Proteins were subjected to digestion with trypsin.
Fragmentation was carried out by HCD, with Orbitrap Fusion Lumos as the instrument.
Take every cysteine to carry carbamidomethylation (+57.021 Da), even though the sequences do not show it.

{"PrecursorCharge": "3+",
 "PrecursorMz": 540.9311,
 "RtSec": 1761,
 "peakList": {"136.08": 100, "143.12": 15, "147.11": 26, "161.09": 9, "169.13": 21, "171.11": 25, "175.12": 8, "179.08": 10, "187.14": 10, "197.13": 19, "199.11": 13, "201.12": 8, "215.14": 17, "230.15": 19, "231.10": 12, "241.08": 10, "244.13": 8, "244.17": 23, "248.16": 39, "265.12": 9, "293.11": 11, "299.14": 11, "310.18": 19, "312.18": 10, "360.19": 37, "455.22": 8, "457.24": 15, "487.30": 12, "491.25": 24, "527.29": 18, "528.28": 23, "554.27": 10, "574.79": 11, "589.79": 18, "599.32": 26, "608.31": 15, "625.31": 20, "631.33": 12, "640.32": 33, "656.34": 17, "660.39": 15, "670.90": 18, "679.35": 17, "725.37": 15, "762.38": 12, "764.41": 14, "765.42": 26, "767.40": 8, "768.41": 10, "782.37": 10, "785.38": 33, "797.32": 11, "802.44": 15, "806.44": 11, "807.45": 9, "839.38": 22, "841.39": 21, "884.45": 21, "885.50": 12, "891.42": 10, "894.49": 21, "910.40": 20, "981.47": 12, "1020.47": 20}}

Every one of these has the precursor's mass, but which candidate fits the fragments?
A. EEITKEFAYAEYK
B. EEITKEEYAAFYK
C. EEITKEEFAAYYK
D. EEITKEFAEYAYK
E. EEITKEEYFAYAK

The answer is EEITKEEYAAFYK, option B.

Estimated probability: 0.99
Ions assigned: [(136.08, "Y immonium"), (147.11, "y1"), (231.10, "a2"), (241.08, "b2-H2O"), (310.18, "y2"), (455.22, "b4-H2O"), (457.24, "y3"), (528.28, "y4"), (574.79, "y9++"), (599.32, "y5"), (625.31, "y10++"), (762.38, "y6"), (841.39, "b7-H2O"), (891.42, "y7"), (1020.47, "y8")]